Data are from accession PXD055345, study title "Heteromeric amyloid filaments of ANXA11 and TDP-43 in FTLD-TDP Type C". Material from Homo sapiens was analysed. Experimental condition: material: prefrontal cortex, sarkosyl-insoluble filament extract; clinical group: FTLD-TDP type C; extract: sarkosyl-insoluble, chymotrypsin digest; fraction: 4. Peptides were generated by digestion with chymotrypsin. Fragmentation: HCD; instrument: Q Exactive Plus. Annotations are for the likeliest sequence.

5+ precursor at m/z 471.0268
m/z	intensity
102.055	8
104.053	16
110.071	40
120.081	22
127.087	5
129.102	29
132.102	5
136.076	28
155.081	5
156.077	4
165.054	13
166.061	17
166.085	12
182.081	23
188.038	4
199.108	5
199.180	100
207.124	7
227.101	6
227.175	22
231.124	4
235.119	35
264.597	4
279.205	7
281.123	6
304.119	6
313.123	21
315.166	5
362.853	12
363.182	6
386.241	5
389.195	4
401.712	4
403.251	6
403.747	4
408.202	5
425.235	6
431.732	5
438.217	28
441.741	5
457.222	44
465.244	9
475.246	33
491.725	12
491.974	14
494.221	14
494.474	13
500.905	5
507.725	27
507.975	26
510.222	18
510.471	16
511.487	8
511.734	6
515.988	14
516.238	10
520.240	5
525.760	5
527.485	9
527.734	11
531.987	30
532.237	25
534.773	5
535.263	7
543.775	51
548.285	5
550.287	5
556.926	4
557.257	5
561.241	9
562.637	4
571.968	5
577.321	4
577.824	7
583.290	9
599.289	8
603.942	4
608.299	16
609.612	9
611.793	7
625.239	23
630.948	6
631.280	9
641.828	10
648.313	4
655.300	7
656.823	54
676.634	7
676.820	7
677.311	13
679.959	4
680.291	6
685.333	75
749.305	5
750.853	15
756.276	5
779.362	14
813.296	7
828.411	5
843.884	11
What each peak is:
- y1 +F, 166.085
- y4 +PER, 548.285
- y7^2 +SAR, 431.732
- y8^2 +S, 475.246
- y9^2 +H, 543.775
- y9^3, 362.853
- y10^2 +E, 608.299
- y11^2 +P, 656.823
- y11^3, 438.217
- y12^2 +G, 685.333
- y12^3, 457.222
- y13^2 +M, 750.853
- y13^3, 500.905
- y14^2 +G, 779.362
- y15^2 +E, 843.884
- y17^3 +GM[Oxidation], 630.948
- y18^3 +H, 676.634
- b2 +LL, 227.175
- b9^2, 491.725
- b10^2 +G, 520.240
- b19^3, 677.311
- y9-H2O^2, 534.773
- y9-NH3^2, 535.263
- y10-H2O^2, 599.289
- y11-NH3^2, 648.313
- y12-NH3^2, 676.820
- a2, 199.180
- int. GP-CO, 127.087
- int. GP, 155.081
- int. PE-CO, 199.108
- int. PH-CO, 207.124
- int. PE, 227.101
- int. PH, 235.119
- int. PHGM[Oxidation]EG, 625.239
- Imm-E, 102.055
- Imm-M, 104.053
- Imm-H, 110.071
- Imm-F, 120.081
- y17^3+i, 631.280
Putative IDs:
1. LLPHGM[Oxidation]EGMGPEHSSARPERF (prob. 99%)
Molecular formula: C100H155N31O31S2
Precursor error: +1.3 ppm
Intensity explained: 56%
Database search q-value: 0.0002
Measured neutral mass: 2350.098 Da